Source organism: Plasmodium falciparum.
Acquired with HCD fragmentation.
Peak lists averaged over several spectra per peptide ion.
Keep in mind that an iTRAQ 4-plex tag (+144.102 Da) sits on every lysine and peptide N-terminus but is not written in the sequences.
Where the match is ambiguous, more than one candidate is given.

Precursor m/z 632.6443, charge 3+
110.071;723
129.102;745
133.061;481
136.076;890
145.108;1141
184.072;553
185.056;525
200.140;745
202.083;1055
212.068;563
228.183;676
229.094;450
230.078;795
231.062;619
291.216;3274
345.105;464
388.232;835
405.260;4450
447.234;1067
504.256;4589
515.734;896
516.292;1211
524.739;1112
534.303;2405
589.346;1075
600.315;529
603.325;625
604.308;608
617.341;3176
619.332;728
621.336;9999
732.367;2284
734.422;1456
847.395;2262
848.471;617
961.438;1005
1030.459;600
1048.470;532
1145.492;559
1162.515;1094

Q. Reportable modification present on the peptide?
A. None to report.

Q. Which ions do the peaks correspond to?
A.
- 291.216: y1 +K
- 405.260: y2 +N
- 534.303: y3 +E
- 621.336: y4 +S
- 734.422: y5 +I
- 848.471: y6 +N
- 447.234: b3 +STN
- 504.256: b4 +G
- 617.341: b5 +I
- 732.367: b6 +D
- 847.395: b7 +D
- 961.438: b8 +N
- 1048.470: b9 +S
- 1162.515: b10 +N
- 388.232: y2-NH3
- 516.292: y3-H2O
- 603.325: y4-H2O
- 604.308: y4-NH3
- 600.315: b5-NH3
- 1030.459: b9-H2O
- 1145.492: b10-NH3
- 589.346: a5
- 184.072: internal NS-H2O
- 202.083: internal NS
- 230.078: internal DN
- 231.062: internal DD
- 345.105: internal DDN
- 145.108: whole tag

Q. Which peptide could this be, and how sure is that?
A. {"STNGIDDNSNISENK": "99%"}